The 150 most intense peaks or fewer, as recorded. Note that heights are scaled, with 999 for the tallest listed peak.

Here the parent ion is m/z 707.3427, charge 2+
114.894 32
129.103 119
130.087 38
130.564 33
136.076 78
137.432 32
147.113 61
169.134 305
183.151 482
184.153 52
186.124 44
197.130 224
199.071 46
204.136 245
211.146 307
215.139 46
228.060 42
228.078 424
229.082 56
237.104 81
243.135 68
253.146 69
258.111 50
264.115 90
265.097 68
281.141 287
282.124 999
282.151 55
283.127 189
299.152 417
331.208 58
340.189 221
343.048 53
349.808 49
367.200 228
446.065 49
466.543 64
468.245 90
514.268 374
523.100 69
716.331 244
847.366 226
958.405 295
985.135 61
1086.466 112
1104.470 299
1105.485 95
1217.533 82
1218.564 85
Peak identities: y1 147.11, y2 204.14, y3 367.20, y4 514.27, y6 716.33, y7 847.37, y9 1104.47, y10 1217.53, b2 197.13, y1-H2O 129.10, y1-NH3 130.09, y2-H2O 186.12, y8-NH3 958.41, y9-H2O 1086.47, a2 169.13, internal PLE 340.19, internal PLEQ 468.25, imm(Y) 136.08
Peptide matches:
#1 VPLEQMSDFYGK [99%]
Formula: C64H96N14O20S
Theoretical neutral mass: 1412.6646 Da
Matched intensity: 42%
Source protein: 5'-nucleotidase domain-containing protein 3 (NT5DC3, Q86UY8)
Residues: 194-205
Observed mass: 1412.671 Da

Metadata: The sample comes from Homo sapiens. Fragmentation mode: HCD.